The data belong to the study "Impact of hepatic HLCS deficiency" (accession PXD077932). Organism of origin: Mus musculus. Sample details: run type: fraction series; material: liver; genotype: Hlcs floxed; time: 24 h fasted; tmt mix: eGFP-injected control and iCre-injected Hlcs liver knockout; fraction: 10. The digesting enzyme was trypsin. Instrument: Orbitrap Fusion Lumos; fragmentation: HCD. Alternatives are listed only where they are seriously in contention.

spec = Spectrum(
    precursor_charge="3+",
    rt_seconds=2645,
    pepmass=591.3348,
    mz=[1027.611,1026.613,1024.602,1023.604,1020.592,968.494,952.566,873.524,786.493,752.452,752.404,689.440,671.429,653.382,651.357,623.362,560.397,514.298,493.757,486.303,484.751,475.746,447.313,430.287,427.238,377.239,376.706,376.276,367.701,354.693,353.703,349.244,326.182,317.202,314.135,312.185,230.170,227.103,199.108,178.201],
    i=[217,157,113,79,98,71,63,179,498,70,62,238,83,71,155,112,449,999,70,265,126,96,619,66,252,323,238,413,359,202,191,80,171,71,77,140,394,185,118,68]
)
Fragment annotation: 376.28 (y1+ +K(tmt)) | 447.31 (y2+ +A) | 560.40 (y3+ +I) | 689.44 (y4+ +E) | 786.49 (y5+ +P) | 873.52 (y6+ +S) | 1020.59 (y7+ +F) | 377.24 (b1+ +(tmt)-F) | 514.30 (b2+ +H) | 651.36 (b3+ +H) | 326.18 (b3++) | 752.40 (b4+ +T) | 376.71 (b4++) | 493.76 (b6++ +FS) | 430.29 (y2-NH3+) | 671.43 (y4-H2O+) | 367.70 (b4-H2O++) | 968.49 (b6-H2O+) | 484.75 (b6-H2O++) | 349.24 (a1+) | 486.30 (a2+) | 623.36 (a3+) | 199.11 (int. PE-CO) | 227.10 (int. PE) | 314.14 (int. SPE) | 230.17 (cleaved tag)
Ranking:
1. (tmt)-FHHTFSPEIAK(tmt) - 99%
Molecular formula: C78[13C]8H128N18[15N]2O20
Calculated monoisotopic mass: 1770.9823 Da
Precursor mass error: +0.2 ppm
Intensity explained: 78%
Organism: Mus musculus
Observed mass: 1770.983 Da